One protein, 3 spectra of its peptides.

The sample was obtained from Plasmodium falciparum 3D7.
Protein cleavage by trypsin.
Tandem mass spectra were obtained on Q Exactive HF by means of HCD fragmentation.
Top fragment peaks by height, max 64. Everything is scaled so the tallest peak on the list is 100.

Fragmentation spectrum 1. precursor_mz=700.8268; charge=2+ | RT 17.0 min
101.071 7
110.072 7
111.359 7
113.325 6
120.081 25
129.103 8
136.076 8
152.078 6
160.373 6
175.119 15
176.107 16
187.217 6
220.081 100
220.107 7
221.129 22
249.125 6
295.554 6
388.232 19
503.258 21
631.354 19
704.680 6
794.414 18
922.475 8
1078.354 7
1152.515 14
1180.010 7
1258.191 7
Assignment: FTDDQYKDAAAR, probability 99%
What each peak is:
ion	m/z
y1	175.119
y4	388.232
y5	503.258
y6	631.354
y7	794.414
y8	922.475
y10	1152.515
b2	249.125
a2	221.129
imm(Q)	101.071
imm(F)	120.081
imm(Y)	136.076

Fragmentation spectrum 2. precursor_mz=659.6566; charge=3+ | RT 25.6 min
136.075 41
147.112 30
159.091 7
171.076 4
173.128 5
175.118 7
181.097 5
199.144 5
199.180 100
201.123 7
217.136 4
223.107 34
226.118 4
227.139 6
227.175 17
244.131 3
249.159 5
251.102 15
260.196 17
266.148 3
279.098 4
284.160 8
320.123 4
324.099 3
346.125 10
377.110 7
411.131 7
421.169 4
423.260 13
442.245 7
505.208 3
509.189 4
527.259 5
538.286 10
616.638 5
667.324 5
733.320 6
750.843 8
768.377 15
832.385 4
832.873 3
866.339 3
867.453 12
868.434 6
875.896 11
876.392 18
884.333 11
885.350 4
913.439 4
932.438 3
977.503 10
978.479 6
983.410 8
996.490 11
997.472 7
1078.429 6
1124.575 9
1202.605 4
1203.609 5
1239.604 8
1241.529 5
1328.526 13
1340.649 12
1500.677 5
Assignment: LISYC(+57.02)TDKEVTEDYIK, probability 99%
What each peak is:
ion	m/z
y1	147.112
y2	260.196
y3	423.260
y4	538.286
y5	667.324
y6	768.377
y7	867.453
y8	996.490
y9	1124.575
y10	1239.604
y11	1340.649
y12	1500.677
y12^2+	750.843
y13^2+	832.385
y14^2+	875.896
y15^2+	932.438
b2	227.175
y8-H2O	978.479
a2	199.180
int(IS-CO)	173.128
int(IS)	201.123
int(SY-CO)	223.107
int(DK)	244.131
int(SY)	251.102
int(DY)	279.098
int(YC(+57.02))	324.099
int(TED)	346.125
int(C(+57.02)TD)	377.110
int(SYC(+57.02))	411.131
int(C(+57.02)TDK)	505.208
int(TEDY)	509.189
imm(Y)	136.075
y14^2+ isotope	876.392

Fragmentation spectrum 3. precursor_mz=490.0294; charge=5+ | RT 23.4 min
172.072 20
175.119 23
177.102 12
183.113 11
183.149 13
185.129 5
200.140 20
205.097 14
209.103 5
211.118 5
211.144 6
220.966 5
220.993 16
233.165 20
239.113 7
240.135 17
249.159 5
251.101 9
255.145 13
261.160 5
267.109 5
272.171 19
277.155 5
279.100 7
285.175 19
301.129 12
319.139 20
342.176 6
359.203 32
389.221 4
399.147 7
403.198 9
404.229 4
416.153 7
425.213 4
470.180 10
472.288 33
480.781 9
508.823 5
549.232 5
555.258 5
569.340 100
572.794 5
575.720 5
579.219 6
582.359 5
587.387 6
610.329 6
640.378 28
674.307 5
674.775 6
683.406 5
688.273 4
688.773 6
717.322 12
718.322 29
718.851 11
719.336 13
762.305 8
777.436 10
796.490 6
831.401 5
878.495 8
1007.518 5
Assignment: FGNIYDYHYEHETHAPLSPR, probability 99%
What each peak is:
ion	m/z
y1	175.119
y2	272.171
y3	359.203
y4	472.288
y5	569.340
y5^2+	285.175
y6	640.378
y7	777.436
y7^2+	389.221
y9	1007.518
y10^2+	572.794
y11^3+	425.213
y12^2+	718.851
b2	205.097
b3	319.139
y2-NH3	255.145
y3-NH3	342.176
b3-H2O	301.129
a2	177.102
int(GN)	172.072
int(PL-CO)	183.149
int(HA)	209.103
int(TH-CO)	211.118
int(PL)	211.144
int(TH)	239.113
int(IY-CO)	249.159
int(YD-CO)	251.101
int(EH)	267.109
int(IY)	277.155
int(YD)	279.100
int(DYH)	416.153
int(YDYH)	579.219

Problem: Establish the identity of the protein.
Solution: Gamete antigen 27/25 (PF3D7_1302100, Q8IEU2).

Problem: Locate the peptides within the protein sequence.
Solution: FGNIYDYHYEHETHAPLSPR (15-34), LISYCTDKEVTEDYIK (105-120), FTDDQYKDAAAR (174-185).

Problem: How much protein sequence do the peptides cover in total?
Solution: That is 48 of 217 residues, so 22%.